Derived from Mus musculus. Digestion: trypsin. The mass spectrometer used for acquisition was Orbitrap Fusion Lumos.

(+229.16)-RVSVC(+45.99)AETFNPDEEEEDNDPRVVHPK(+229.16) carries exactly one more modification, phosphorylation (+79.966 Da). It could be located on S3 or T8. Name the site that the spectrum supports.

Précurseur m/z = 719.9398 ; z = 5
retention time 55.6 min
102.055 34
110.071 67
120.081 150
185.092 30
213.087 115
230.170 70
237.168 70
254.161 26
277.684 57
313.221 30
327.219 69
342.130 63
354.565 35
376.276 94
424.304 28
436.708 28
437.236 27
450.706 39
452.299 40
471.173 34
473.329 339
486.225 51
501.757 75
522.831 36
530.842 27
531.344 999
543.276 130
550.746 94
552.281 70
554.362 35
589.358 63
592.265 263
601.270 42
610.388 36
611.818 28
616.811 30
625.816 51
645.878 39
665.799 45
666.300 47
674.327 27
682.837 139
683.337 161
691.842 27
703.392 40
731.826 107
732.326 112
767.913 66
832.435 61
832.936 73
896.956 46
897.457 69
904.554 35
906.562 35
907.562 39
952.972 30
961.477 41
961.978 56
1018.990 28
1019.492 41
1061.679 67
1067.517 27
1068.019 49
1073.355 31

It is on S3, making the peptide (+229.16)-RVS(+79.97)VC(+45.99)AETFNPDEEEEDNDPRVVHPK(+229.16). The observation of b_5++ at 450.706, b_6++ at 486.225 and b_7++ at 550.746 is consistent with S3 and inconsistent with T8.

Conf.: 99%
What each peak is:
| m/z | ion |
|---|---|
| 102.055 | immonium E |
| 110.071 | immonium H |
| 120.081 | immonium F |
| 185.092 | internal PD-CO |
| 213.087 | internal PD |
| 230.170 | intact tag |
| 237.168 | y_2++ |
| 254.161 | internal PR |
| 277.684 | b_3-H3PO4++ |
| 327.219 | b_4-H3PO4++ |
| 342.130 | internal PDE |
| 354.565 | y_7+++ |
| 376.276 | y_1 |
| 437.236 | b_6-H3PO4++ |
| 450.706 | b_5++ |
| 452.299 | internal PRVV |
| 471.173 | internal PDEE |
| 473.329 | y_2 |
| 486.225 | b_6++ |
| 501.757 | b_7-H3PO4++ |
| 522.831 | y_7-NH3++ |
| 531.344 | y_7++ |
| 550.746 | b_7++ |
| 552.281 | b_8-H3PO4++ |
| 554.362 | b_3-H3PO4 |
| 589.358 | internal PRVVH |
| 592.265 | b_8-H2O++ |
| 601.270 | b_8++ |
| 610.388 | y_3 |
| 625.816 | b_9-H3PO4++ |
| 645.878 | y_9++ |
| 665.799 | b_9-H2O++ |
| 666.300 | b_9-H2O++ isotope |
| 682.837 | b_10-H3PO4++ |
| 683.337 | b_10-H3PO4++ isotope |
| 703.392 | y_10++ |
| 731.826 | b_10++ |
| 732.326 | b_10++ isotope |
| 767.913 | y_11++ |
| 832.435 | y_12++ |
| 832.936 | y_12++ isotope |
| 896.956 | y_13++ |
| 897.457 | y_13++ isotope |
| 952.972 | y_14-NH3++ |
| 961.477 | y_14++ |
| 961.978 | y_14++ isotope |
| 1018.990 | y_15++ |
| 1019.492 | y_15++ isotope |
| 1061.679 | y_7 |
| 1067.517 | y_16++ |
| 1068.019 | y_16++ isotope |